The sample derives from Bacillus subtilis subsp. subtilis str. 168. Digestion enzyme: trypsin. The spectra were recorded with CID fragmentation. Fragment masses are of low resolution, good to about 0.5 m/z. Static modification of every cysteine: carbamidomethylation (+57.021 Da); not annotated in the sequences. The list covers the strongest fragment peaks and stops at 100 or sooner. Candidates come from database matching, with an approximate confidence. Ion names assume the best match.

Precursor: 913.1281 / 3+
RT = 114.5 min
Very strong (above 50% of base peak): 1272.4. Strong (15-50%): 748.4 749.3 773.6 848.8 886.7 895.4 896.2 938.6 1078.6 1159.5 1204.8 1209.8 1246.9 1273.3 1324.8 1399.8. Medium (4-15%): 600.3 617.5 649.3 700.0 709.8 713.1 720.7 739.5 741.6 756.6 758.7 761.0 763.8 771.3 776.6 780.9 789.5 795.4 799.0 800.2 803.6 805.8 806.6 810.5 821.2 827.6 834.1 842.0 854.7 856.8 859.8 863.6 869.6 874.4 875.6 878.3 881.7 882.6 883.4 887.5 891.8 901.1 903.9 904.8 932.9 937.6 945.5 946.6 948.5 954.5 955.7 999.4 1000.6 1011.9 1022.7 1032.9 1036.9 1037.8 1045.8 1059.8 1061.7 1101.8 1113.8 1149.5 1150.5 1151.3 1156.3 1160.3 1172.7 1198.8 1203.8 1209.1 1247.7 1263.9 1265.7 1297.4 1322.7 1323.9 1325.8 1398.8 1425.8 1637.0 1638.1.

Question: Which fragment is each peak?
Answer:
ion	m/z
y8	948.5
y9 +L	1061.7
y14	1637.0
y15^2+ +A	854.7
y16^2+ +V	903.9
y22^2+	1159.5
y24^2+ +PE	1272.4
y24^3+	848.8
b9	874.4
b24^2+	1246.9
b18-H2O^2+	886.7
b13^2+ or y10^2+	600.3
y10 or b13	1198.8
y14 13C	1638.1

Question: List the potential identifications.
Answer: GHPEPEGAVGVAPEIVHLVETEEDVK
Reliability: very high, 99%